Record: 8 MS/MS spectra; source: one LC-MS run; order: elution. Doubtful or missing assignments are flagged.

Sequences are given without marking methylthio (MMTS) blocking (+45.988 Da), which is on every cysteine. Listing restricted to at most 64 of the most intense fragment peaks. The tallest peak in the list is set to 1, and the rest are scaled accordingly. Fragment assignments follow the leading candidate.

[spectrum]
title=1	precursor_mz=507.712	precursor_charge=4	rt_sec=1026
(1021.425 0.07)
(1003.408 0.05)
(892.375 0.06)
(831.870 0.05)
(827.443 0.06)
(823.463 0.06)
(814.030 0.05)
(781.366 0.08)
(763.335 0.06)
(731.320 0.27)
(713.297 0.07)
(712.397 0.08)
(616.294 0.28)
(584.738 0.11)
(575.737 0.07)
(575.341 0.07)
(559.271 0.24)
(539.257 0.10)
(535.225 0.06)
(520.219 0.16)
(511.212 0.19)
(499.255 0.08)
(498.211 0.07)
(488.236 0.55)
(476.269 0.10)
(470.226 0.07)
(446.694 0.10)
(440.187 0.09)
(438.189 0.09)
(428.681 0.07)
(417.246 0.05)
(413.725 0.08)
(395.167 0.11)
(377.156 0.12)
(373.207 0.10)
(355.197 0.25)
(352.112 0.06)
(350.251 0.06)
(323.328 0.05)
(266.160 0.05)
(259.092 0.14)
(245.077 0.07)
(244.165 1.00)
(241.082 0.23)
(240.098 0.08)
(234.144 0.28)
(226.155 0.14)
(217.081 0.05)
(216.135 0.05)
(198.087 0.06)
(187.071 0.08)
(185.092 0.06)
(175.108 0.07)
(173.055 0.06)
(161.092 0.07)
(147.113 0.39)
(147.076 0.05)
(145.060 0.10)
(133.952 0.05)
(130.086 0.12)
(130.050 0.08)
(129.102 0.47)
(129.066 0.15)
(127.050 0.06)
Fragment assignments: 129.066 = int(GA); 129.102 = y(1)-H2O+; 130.086 = y(1)-NH3+; 145.060 = int(N[Deamidated]G-CO); 147.113 = y(1)+; 173.055 = int(N[Deamidated]G); 187.071 = int(AD); 198.087 = b(3)++; 217.081 = int(EN[Deamidated]-CO); 226.155 = y(2)-H2O+; 240.098 = b(2)-H2O+; 241.082 = b(2)-NH3+; 244.165 = y(2)+; 245.077 = int(EN[Deamidated]); 259.092 = int(EE); 266.160 = int(HK); 355.197 = y(3)-H2O+; 373.207 = y(3)+; 377.156 = b(3)-H2O+; 395.167 = b(3)+; 446.694 = b(7)-H2O++; 470.226 = y(4)-H2O+; 488.236 = y(4)+; 511.212 = b(8)-H2O++; 520.219 = b(8)++; 559.271 = y(5)+; 575.737 = b(9)-H2O++; 584.738 = b(9)++; 616.294 = y(6)+; 731.320 = y(7)+; 763.335 = b(6)-H2O+; 892.375 = b(7)-H2O+; 1021.425 = b(8)-H2O+
Top hit: EQHKEEEEEEN[Deamidated]GADEPK
Match probability: 90%
Formula: C81H122N22O39 | Monoisotopic mass: 2026.8240 Da | Intensity explained: 72% | Observed mass: 2026.819 Da

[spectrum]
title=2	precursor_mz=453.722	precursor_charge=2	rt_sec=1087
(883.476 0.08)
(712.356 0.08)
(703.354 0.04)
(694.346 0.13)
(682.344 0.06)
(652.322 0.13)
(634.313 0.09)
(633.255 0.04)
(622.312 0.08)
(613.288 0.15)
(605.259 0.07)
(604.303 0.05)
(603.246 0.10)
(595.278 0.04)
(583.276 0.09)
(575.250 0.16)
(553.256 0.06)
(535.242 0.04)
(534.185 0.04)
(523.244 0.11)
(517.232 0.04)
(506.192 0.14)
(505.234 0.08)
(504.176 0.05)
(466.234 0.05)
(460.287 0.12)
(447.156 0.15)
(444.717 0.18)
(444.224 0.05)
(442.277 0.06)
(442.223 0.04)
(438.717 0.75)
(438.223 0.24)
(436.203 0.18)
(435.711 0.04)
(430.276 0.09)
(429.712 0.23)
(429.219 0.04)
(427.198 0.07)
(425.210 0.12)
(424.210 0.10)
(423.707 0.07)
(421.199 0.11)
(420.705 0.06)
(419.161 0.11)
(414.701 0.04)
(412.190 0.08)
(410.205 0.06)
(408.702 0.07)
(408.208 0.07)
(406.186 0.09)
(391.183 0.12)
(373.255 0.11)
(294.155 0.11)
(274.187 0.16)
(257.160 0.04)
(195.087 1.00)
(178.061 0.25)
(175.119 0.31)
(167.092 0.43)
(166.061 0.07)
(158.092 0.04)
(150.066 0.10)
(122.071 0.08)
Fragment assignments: 158.092 = y(1)-NH3+; 167.092 = a(2)+; 175.119 = y(1)+; 195.087 = b(2)+; 257.160 = y(2)-NH3+; 274.187 = y(2)+; 294.155 = b(3)+; 373.255 = y(3)+; 419.161 = a(4)+; 425.210 = y(7)++; 442.277 = y(4)-H2O+; 444.717 = prec-H2O++; 447.156 = b(4)+; 460.287 = y(4)+; 506.192 = a(5)+; 534.185 = b(5)+; 595.278 = y(5)-H2O+; 605.259 = a(6)+; 613.288 = y(5)+; 633.255 = b(6)+; 694.346 = y(6)-H2O+; 712.356 = y(6)+
Top hit: GHVESVVR with an aluminium ion in place of three protons (+23.958 Da) (unlocalised)
Match probability: 90%
Observed mass: 905.429 Da

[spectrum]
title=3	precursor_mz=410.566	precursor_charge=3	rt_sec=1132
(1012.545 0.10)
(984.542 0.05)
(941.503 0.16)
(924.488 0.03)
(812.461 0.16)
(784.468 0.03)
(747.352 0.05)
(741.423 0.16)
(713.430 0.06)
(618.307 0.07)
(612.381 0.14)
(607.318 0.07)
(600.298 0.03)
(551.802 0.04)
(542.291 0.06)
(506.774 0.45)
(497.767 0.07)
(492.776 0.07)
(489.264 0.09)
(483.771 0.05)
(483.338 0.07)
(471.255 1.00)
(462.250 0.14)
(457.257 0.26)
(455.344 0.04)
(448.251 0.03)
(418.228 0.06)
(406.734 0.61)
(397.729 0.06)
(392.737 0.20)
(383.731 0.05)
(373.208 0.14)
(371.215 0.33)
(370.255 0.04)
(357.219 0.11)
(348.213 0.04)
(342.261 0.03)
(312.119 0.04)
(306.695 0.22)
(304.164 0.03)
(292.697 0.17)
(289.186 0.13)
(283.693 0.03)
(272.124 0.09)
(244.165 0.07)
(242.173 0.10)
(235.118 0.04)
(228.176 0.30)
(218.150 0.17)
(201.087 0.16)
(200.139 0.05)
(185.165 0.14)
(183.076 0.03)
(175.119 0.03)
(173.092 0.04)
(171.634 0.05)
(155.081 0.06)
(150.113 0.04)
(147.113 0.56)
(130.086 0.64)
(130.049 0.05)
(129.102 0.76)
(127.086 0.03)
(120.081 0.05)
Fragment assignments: 129.102 = y(1)-H2O+; 130.086 = y(1)-NH3+; 147.113 = y(1)+; 150.113 = b(2)++; 173.092 = int(EA-CO); 183.076 = int(EA-H2O); 200.139 = y(2)-H2O+; 201.087 = int(EA); 218.150 = y(2)+; 242.173 = b(4)++; 272.124 = int(AEA); 289.186 = y(3)+; 306.695 = b(5)++; 342.261 = a(3)+; 370.255 = b(3)+; 371.215 = b(6)++; 397.729 = b(7)-H2O++; 406.734 = b(7)++; 418.228 = y(4)+; 455.344 = a(4)+; 462.250 = b(8)-H2O++; 471.255 = b(8)++; 483.338 = b(4)+; 489.264 = y(5)+; 497.767 = b(9)-H2O++; 506.774 = b(9)++; 542.291 = b(10)++; 600.298 = y(6)-H2O+; 612.381 = b(5)+; 618.307 = y(6)+; 713.430 = a(6)+; 741.423 = b(6)+; 747.352 = y(7)+; 784.468 = a(7)+; 812.461 = b(7)+; 941.503 = b(8)+; 984.542 = a(9)+; 1012.545 = b(9)+
Top hit: R[Methyl]KALEEAEAAK
Match probability: 50%
Other contenders: RK[Methyl]ALEEAEAAK, 40%
The peaks do not settle the modification site.
Observed mass: 1228.676 Da

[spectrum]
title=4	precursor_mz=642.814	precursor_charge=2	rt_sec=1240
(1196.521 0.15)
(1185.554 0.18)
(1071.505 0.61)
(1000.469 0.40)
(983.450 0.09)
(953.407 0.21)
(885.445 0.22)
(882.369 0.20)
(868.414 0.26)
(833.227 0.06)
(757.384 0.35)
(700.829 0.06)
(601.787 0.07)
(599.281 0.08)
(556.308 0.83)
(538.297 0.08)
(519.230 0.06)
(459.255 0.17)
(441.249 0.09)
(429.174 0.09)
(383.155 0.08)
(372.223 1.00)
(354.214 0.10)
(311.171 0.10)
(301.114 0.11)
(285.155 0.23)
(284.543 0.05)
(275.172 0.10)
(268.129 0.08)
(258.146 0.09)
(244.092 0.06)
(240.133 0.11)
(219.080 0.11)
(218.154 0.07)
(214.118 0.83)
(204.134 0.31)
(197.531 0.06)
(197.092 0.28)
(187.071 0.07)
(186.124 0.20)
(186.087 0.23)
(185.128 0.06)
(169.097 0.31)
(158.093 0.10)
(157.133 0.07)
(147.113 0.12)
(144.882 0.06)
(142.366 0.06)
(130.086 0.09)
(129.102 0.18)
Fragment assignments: 129.102 = y(1)-H2O+; 130.086 = y(1)-NH3+; 147.113 = y(1)+; 158.093 = int(NA-CO); 169.097 = int(PA); 186.087 = int(NA); 186.124 = a(2)+; 187.071 = int(AD); 197.092 = b(2)-NH3+; 204.134 = y(2)+; 214.118 = b(2)+; 244.092 = int(DQ); 258.146 = y(3)-NH3+; 268.129 = b(3)-NH3+; 275.172 = y(3)+; 285.155 = b(3)+; 301.114 = int(NAD); 354.214 = y(4)-H2O+; 372.223 = y(4)+; 383.155 = b(4)-NH3+; 429.174 = int(NADQ); 441.249 = y(5)-H2O+; 459.255 = y(5)+; 538.297 = y(6)-H2O+; 556.308 = y(6)+; 757.384 = y(8)+; 868.414 = y(9)-NH3+; 885.445 = y(9)+; 983.450 = y(10)-NH3+; 1000.469 = y(10)+; 1071.505 = y(11)+; 1185.554 = y(12)+
Top hit: VNADQNSPSPAGK
Match probability: 99%
Formula: C52H85N17O21 | Monoisotopic mass: 1283.6106 Da | Intensity explained: 83% | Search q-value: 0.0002 | Observed mass: 1283.613 Da

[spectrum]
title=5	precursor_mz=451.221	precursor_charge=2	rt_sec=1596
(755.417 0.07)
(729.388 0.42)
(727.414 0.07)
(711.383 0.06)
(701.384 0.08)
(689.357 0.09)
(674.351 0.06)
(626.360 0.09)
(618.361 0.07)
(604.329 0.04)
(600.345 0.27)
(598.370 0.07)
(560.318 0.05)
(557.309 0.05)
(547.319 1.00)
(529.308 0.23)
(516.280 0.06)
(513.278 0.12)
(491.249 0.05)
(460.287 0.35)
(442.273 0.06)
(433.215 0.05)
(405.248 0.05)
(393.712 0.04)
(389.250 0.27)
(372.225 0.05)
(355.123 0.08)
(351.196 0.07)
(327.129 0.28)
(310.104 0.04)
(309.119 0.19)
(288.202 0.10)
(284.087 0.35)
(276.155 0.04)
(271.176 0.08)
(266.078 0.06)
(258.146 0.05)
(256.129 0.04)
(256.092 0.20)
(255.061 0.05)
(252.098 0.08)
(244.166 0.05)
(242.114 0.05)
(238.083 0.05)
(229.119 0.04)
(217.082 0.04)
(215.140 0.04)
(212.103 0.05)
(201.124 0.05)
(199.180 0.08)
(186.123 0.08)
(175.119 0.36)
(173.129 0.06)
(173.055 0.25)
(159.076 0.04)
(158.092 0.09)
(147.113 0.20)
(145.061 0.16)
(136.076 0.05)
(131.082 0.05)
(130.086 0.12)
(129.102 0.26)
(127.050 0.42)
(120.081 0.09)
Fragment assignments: 131.082 = int(AS-CO); 145.061 = a(2)+; 158.092 = y(1)-NH3+; 159.076 = int(AS); 173.055 = b(2)+; 175.119 = y(1)+; 215.140 = int(TL); 256.092 = a(3)+; 266.078 = b(3)-H2O+; 271.176 = y(2)-NH3+; 284.087 = b(3)+; 288.202 = y(2)+; 327.129 = a(4)+; 355.123 = b(4)+; 372.225 = y(3)-NH3+; 389.250 = y(3)+; 442.273 = y(4)-H2O+; 460.287 = y(4)+; 529.308 = y(5)-H2O+; 547.319 = y(5)+; 600.345 = y(6)-H2O+; 618.361 = y(6)+; 711.383 = y(7)-H2O+; 729.388 = y(7)+
Top hit: GDE[Dehydrated]ASATLR
Match probability: 85%
Other contenders: GDEAS[Dehydrated]ATLR, 5%
The peaks do not settle the modification site.
Formula: C36H60N12O15 | Monoisotopic mass: 900.4301 Da | Intensity explained: 60% | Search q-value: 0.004 | Observed mass: 900.427 Da

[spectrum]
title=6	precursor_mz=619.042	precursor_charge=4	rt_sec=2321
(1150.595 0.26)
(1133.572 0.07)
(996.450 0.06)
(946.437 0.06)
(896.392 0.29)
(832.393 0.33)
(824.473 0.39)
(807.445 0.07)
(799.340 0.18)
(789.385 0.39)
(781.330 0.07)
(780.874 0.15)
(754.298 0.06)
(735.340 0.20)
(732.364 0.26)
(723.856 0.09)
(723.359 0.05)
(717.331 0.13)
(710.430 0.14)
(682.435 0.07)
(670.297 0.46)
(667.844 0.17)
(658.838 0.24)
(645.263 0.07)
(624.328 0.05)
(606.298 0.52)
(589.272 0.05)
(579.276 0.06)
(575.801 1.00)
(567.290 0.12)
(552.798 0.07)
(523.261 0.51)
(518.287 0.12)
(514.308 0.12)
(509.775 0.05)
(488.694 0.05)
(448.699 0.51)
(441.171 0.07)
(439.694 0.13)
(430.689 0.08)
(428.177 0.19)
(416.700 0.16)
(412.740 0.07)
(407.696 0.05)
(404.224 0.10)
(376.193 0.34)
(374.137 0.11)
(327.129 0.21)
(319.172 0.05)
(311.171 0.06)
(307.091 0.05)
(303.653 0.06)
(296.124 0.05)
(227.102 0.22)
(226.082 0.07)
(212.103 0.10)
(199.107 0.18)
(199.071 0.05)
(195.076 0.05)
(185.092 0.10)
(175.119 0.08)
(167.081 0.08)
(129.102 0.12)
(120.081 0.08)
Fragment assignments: 120.081 = imm(F); 167.081 = int(PS-H2O); 175.119 = y(1)+; 185.092 = int(PS); 199.107 = int(PE-CO); 212.103 = int(NP); 227.102 = int(PE); 311.171 = int(PVN); 319.172 = y(3)+; 327.129 = int(PND); 374.137 = int(PEM[Oxidation]); 376.193 = y(4)+; 404.224 = b(8)-NH3++; 412.740 = b(8)++; 416.700 = y(8)-CH4SO++; 428.177 = int(PSEN); 439.694 = y(8)-H2O++; 441.171 = int(NPND); 448.699 = y(8)++; 509.775 = b(10)-NH3++; 514.308 = b(5)+; 518.287 = b(10)++; 523.261 = y(5)+; 567.290 = b(11)-NH3++; 575.801 = b(11)++; 606.298 = y(6)-CH4SO+; 624.328 = b(12)++; 658.838 = b(13)-H2O++; 667.844 = b(13)++; 670.297 = y(6)+; 682.435 = a(7)+; 710.430 = b(7)+; 723.359 = b(14)-H2O++; 723.856 = b(14)-NH3++; 732.364 = b(14)++; 735.340 = y(7)-CH4SO+; 780.874 = b(15)-NH3++; 781.330 = y(7)-H2O+; 789.385 = b(15)++; 799.340 = y(7)+; 807.445 = b(8)-NH3+; 824.473 = b(8)+; 832.393 = y(8)-CH4SO+; 896.392 = y(8)+; 946.437 = y(9)-CH4SO+; 1133.572 = b(11)-NH3+; 1150.595 = b(11)+
Top hit: TGR[Methyl]GKPVNPNDPSENPEM[Oxidation]FGGSR
Match probability: 50%
Other contenders: TGRGK[Methyl]PVNPNDPSENPEM[Oxidation]FGGSR, 40%
The peaks do not settle the modification site.
Observed mass: 2472.139 Da

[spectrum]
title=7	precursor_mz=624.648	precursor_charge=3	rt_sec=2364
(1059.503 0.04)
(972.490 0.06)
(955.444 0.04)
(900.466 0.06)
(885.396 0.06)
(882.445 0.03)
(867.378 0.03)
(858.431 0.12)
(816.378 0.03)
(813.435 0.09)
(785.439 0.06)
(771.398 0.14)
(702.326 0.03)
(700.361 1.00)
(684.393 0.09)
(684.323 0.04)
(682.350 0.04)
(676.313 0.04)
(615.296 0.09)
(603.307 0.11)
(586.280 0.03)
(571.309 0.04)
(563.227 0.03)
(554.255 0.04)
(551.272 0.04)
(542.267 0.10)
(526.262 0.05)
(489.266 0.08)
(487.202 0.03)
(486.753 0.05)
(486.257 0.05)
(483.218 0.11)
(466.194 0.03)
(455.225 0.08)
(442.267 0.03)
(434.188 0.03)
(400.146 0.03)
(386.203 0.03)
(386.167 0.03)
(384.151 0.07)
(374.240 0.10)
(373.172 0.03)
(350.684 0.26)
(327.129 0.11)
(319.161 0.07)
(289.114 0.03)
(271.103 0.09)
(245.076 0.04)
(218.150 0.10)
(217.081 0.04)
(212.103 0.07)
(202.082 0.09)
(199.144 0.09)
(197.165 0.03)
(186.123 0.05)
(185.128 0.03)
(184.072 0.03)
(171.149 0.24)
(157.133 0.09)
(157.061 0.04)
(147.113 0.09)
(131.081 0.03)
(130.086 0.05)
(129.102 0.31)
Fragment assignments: 129.102 = y(1)-H2O+; 130.086 = y(1)-NH3+; 147.113 = y(1)+; 171.149 = a(2)+; 184.072 = int(SN-H2O); 199.144 = b(2)+; 202.082 = int(SN); 212.103 = int(PN); 217.081 = int(ES); 218.150 = y(2)+; 245.076 = int(DE); 271.103 = int(SNS-H2O); 289.114 = int(SNS); 327.129 = int(PND); 350.684 = y(7)++; 373.172 = int(KDE); 374.240 = y(4)+; 384.151 = int(PNDG); 386.167 = int(NDGV); 386.203 = y(8)++; 442.267 = b(4)+; 483.218 = int(PNDGV); 486.257 = int(KDEL); 487.202 = int(DELE); 489.266 = y(5)+; 542.267 = b(10)-H2O++; 551.272 = b(10)++; 554.255 = int(PNDGVA); 571.309 = b(5)+; 586.280 = y(6)-NH3+; 603.307 = y(6)+; 682.350 = y(7)-H2O+; 684.393 = b(6)+; 700.361 = y(7)+; 771.398 = y(8)+; 785.439 = a(7)+; 813.435 = b(7)+; 858.431 = y(9)+; 900.466 = b(8)+; 955.444 = y(10)-NH3+; 1059.503 = y(11)+
Top hit: VVKDELESNSAPNDGVAK
Match probability: 99%
Formula: C78H130N22O31 | Monoisotopic mass: 1870.9272 Da | Intensity explained: 80% | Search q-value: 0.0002 | Observed mass: 1870.922 Da

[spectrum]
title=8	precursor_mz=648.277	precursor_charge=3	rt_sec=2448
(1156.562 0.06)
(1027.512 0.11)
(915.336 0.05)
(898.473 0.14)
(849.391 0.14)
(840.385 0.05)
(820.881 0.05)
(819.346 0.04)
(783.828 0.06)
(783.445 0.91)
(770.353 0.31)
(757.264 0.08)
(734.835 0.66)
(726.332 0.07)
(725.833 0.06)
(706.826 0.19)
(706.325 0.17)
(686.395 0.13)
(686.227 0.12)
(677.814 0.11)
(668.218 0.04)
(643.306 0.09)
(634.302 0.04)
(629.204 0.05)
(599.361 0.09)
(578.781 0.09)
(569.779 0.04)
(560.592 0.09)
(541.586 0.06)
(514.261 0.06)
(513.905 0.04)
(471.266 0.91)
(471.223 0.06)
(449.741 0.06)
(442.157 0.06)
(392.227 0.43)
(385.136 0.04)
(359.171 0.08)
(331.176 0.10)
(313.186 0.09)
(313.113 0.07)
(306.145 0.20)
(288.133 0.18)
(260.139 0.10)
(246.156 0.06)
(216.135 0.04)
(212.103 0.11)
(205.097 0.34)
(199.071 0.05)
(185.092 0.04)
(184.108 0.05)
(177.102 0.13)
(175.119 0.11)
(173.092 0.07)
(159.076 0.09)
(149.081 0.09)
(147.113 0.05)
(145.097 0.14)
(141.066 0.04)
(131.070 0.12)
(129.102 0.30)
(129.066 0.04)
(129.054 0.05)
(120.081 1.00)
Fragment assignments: 120.081 = imm(F); 129.066 = int(AG); 141.066 = int(GT-H2O); 145.097 = int(TA-CO); 159.076 = int(GT); 173.092 = int(TA); 175.119 = y(1)+; 177.102 = a(2)+; 185.092 = int(PS); 205.097 = b(2)+; 216.135 = int(SK); 246.156 = y(2)+; 288.133 = b(3)-H2O+; 306.145 = b(3)+; 313.186 = int(PSK); 359.171 = b(4)-H2O+; 392.227 = y(7)++; 449.741 = y(8)++; 471.266 = y(4)+; 514.261 = y(9)++; 569.779 = y(10)-H2O++; 578.781 = y(10)++; 599.361 = y(5)+; 634.302 = y(11)-H2O++; 643.306 = y(11)++; 677.814 = y(12)-H3PO4++; 686.395 = y(6)+; 706.325 = y(13)-H3PO4++; 706.826 = y(13)-H3PO4++ M+1; 734.835 = y(14)-H3PO4++; 770.353 = y(15)-H3PO4++; 783.445 = y(7)+; 783.828 = y(14)++; 819.346 = y(15)++; 820.881 = y(16)-H3PO4++; 849.391 = y(17)-H3PO4++; 898.473 = y(8)+; 1027.512 = y(9)+; 1156.562 = y(10)+
Top hit: FGTAGGS[Phospho]EEEDPSKPQAR
Match probability: 98%
Formula: C77H120N23O34P | Monoisotopic mass: 1941.8106 Da | Intensity explained: 79% | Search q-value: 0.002 | Observed mass: 1941.809 Da

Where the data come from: The sample was obtained from Marchantia polymorpha. Digestion was done with trypsin. Instrument: Orbitrap Exploris 480; fragmentation: HCD.